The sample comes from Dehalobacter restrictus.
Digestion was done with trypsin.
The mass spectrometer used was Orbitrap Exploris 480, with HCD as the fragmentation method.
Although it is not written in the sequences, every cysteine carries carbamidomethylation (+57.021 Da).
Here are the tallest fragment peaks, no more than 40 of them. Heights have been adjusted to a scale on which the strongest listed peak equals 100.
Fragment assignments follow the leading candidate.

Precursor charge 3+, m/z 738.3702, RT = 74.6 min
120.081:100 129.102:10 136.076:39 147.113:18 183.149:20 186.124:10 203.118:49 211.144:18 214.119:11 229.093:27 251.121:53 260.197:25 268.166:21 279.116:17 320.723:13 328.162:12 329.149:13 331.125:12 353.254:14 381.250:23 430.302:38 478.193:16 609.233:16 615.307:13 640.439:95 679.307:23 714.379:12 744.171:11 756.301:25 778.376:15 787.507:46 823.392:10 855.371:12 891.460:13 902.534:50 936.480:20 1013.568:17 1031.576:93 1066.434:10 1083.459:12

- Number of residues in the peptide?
  19 amino acid residues.

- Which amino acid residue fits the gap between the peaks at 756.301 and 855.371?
  The match is valine (V): gap 99.070, residue mass 99.068.

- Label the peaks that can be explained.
  y1 147.113
y2 260.197
y4 430.302
y6 640.439
y6++ 320.723
y7 787.507
y8 902.534
y9 1031.576
b2 279.116
b5 609.233
b6 756.301
b7 855.371
b9 1083.459
y1-H2O 129.102
y9-H2O 1013.568
b9-NH3 1066.434
a2 251.121
int PI-CO 183.149
int VN-CO 186.124
int PI 211.144
int VN 214.119
int NN 229.093
int PIG 268.166
int VNN 328.162
int SEN 331.125
int PIGI 381.250
int SENF 478.193
imm. F 120.081

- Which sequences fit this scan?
  FMSENFVNNVEDFPIGIIK [99%]